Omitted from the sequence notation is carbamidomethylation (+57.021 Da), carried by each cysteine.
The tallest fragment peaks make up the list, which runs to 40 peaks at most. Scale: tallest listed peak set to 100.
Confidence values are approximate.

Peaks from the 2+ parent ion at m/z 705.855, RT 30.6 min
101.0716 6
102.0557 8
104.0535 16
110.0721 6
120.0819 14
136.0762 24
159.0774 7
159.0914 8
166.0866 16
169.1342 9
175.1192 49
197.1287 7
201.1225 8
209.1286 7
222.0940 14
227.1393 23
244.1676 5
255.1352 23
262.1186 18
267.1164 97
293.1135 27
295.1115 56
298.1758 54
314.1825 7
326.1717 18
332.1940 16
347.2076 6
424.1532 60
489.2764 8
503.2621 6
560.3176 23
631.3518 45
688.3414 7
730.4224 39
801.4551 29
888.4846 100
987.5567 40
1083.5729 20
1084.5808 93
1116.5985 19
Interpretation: MYEVSAVAASQVR, probability 0.99
PTMs: none
Chemical formula: C60H99N17O20S
Calculated monoisotopic mass: 1409.6973 Da
Bonds covered: 9 of 12
Protein's organism: Myxococcus xanthus
Residues whose order the peaks leave open: M1-Y2, S10-V12
Peaks accounted for:
101.0716 6 imm(Q)
102.0557 8 imm(E)
104.0535 16 imm(M)
110.0721 6 none
120.0819 14 none
136.0762 24 imm(Y)
159.0774 7 internal SA
159.0914 8 none
166.0866 16 none
169.1342 9 none
175.1192 49 y(1)
197.1287 7 none
201.1225 8 none
209.1286 7 none
222.0940 14 none
227.1393 23 none
244.1676 5 none
255.1352 23 none
262.1186 18 none
267.1164 97 a(2)
293.1135 27 internal YE
295.1115 56 b(2)
298.1758 54 none
314.1825 7 none
326.1717 18 none
332.1940 16 none
347.2076 6 none
424.1532 60 b(3)
489.2764 8 y(4)
503.2621 6 none
560.3176 23 y(5)
631.3518 45 y(6)
688.3414 7 none
730.4224 39 y(7)
801.4551 29 y(8)
888.4846 100 y(9)
987.5567 40 y(10)
1083.5729 20 none
1084.5808 93 none
1116.5985 19 y(11)

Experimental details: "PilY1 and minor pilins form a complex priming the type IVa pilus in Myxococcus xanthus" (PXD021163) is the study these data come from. Source species: Myxococcus xanthus DK 1622. Recorded for this sample: strain: DK1622 derivative. The proteins underwent trypsin digestion. The data come from Q Exactive.